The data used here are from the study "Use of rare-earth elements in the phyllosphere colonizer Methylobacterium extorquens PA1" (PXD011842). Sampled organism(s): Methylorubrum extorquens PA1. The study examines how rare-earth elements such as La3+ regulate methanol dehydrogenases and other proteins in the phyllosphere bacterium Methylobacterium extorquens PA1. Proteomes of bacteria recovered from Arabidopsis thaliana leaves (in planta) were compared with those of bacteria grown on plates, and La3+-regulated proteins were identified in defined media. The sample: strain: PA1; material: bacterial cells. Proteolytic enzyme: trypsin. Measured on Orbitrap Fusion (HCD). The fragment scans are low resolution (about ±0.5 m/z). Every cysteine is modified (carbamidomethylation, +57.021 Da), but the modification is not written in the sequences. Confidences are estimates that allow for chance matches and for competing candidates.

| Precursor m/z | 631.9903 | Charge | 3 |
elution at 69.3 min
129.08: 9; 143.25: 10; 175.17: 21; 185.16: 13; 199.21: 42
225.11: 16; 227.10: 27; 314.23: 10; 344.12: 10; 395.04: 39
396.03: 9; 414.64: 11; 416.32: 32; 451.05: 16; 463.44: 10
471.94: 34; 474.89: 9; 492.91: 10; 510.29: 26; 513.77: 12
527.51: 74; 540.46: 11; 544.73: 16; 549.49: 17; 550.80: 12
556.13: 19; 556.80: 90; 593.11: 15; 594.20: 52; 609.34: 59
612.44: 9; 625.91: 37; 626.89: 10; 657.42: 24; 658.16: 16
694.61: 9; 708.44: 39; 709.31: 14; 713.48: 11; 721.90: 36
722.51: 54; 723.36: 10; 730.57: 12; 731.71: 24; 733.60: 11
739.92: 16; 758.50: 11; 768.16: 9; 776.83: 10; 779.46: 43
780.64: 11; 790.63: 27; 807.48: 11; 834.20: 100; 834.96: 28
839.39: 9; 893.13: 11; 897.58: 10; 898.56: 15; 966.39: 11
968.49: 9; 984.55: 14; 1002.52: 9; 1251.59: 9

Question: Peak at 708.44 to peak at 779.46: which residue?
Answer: That is a gap of 71.02, so it matches alanine (A) (residue mass 71.04).

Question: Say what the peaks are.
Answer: 175.17 y1, 199.21 a2, 227.10 b2, 492.91 b10-H2O 2+, 510.29 y4, 549.49 b11-H2O 2+, 594.20 b12 2+, 609.34 y5, 625.91 precursor-H2O 3+, 708.44 y6, 709.31 y6 isotope, 779.46 y7, 780.64 y7 isotope, 834.20 y16 2+, 984.55 b10-H2O, 1002.52 b10

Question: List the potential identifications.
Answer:
#1 LLATDQDASSLAVVDGYR [99%]

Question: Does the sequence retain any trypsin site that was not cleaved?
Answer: Count: 0.